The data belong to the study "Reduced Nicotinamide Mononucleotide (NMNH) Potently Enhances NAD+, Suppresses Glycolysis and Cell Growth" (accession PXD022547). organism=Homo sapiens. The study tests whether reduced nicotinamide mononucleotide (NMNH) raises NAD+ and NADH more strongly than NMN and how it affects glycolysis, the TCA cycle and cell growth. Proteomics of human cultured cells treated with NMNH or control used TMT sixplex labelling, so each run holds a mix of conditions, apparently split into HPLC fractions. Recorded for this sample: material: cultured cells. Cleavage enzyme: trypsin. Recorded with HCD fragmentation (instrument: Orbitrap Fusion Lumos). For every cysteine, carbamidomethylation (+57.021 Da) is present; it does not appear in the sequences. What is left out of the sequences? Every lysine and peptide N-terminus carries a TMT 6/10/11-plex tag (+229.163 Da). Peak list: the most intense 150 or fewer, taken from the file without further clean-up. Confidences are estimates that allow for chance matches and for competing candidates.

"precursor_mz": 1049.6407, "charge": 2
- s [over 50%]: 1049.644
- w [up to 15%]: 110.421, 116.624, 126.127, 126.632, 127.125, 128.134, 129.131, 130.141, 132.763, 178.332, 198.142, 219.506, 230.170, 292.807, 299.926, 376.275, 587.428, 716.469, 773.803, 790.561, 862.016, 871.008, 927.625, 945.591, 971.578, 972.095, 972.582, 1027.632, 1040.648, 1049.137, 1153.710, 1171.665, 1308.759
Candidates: {"KEQTPEHGKK": "near certain"}
Modified residues: only the fixed ones
Formula: C82[13C]16H164N20[15N]4O25
Calculated mass: 2097.2718 Da
Matched intensity: 80%
Bond coverage: 6 of 9
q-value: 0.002
Order not shown by the fragments: Q3-T4, P5-E6, G8-K9
Fragment matches: tag reporter 126.127; tag reporter 127.125; tag reporter 128.134; tag reporter 129.131; tag reporter 130.141; whole tag 230.170; y1 376.275; b1 587.428; b2 716.469; y3 790.561; b9++ 862.016; y4 927.625; b4 945.591; p-H2O++ 1040.648; p++ 1049.644; y6 1153.710; b6 1171.665